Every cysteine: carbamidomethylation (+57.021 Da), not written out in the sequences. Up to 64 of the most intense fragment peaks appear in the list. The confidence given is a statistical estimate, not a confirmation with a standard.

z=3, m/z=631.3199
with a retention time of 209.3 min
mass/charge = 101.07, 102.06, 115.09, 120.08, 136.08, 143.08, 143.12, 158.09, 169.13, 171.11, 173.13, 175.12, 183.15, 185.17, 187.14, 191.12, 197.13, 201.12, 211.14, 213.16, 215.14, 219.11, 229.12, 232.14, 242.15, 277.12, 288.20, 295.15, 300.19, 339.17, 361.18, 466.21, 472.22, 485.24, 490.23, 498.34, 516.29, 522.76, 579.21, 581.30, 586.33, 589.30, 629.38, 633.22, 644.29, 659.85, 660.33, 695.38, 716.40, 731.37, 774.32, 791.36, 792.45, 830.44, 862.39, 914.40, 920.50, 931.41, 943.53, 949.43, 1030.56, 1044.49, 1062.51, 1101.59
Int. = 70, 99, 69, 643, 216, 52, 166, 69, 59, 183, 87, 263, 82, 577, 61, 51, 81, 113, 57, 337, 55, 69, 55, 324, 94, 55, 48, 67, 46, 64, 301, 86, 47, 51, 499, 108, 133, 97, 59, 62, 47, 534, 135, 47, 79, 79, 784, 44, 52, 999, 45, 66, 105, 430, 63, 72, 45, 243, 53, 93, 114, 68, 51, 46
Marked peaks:
m/z 102.06: imm(E)
m/z 115.09: int AA-CO
m/z 120.08: imm(F)
m/z 143.08: int AA
m/z 143.12: int VA-CO
m/z 158.09: y1-NH3
m/z 171.11: int VA
m/z 173.13: int LS-CO
m/z 175.12: y1
m/z 185.17: a2
m/z 191.12: int FA-CO
m/z 201.12: int LS
m/z 213.16: b2
m/z 219.11: int FA
m/z 229.12: int VE
m/z 232.14: y2
m/z 242.15: int VAA
m/z 295.15: y5++
m/z 300.19: b3
m/z 361.18: y3
m/z 472.22: y4-H2O
m/z 490.23: y4
m/z 589.30: y5
m/z 644.29: b6
m/z 660.33: y6
m/z 731.37: y7
m/z 791.36: b7
m/z 830.44: y8
m/z 862.39: b8
m/z 931.41: b9-H2O
m/z 943.53: y9
m/z 949.43: b9
m/z 1030.56: y10
m/z 1044.49: b10-H2O
m/z 1062.51: b10
m/z 1101.59: y11
Match: VLSDDNFASIVAAVEEGR (prob. 99%)
Mods: none; Elemental formula: C81H130N22O30; Calculated monoisotopic mass: 1890.9323 Da; Share of listed intensity explained: 79%; Backbone bonds with an ion: 14 of 17; Protein match: Sarcoplasmic/endoplasmic reticulum calcium ATPase 3 (ATP2A3, Q93084); Protein positions: 734-751; Taxon: Homo sapiens

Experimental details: The biological material was derived from Homo sapiens. Conditions of this sample: material: colorectal tissue, microdissected cells (FFPE); clinical group: cancer. Tandem mass spectra were obtained by HCD.